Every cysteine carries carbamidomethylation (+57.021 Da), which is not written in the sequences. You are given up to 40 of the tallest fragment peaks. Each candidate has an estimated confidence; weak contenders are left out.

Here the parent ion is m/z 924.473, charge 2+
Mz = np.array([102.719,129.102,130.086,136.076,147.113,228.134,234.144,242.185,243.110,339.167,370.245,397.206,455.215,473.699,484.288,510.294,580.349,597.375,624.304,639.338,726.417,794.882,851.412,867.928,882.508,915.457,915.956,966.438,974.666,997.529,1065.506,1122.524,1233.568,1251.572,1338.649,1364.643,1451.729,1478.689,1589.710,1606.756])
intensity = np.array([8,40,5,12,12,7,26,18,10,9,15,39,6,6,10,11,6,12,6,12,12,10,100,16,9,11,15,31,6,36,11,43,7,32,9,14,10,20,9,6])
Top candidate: LKQNLEGVDPDEIYSK
Posterior probability: 99%
Modified residues: none
Molecular formula: C81H130N20O29
Monoisotopic mass: 1846.9313 Da
Intensity explained: 95%
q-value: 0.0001
Peak annotations:
mz,ion
851.412,y7
1122.524,y10
129.102,y1-H2O
397.206,y3
997.529,b9
1251.572,y11
966.438,y8
234.144,y2
1478.689,y13
242.185,b2
867.928,y15++
370.245,b3
915.956,prec-NH3++
1364.643,y12
639.338,y5
726.417,b6
147.113,y1
136.076,imm(Y)
597.375,b5
510.294,y4
1065.506,y9
915.457,prec-H2O++
794.882,y14-H2O++
1451.729,b13
243.110,int(QN)
484.288,b4
882.508,b8
1589.710,y14-NH3
1338.649,b12
1233.568,y11-H2O
228.134,int(NL)
455.215,int(PDEI)
1606.756,y14
580.349,b5-NH3
130.086,y1-NH3

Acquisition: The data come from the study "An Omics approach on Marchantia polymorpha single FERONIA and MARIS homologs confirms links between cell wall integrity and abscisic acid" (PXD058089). Material from Marchantia polymorpha was analysed. Protease used: trypsin. How were the spectra acquired? On Q Exactive Plus, using HCD.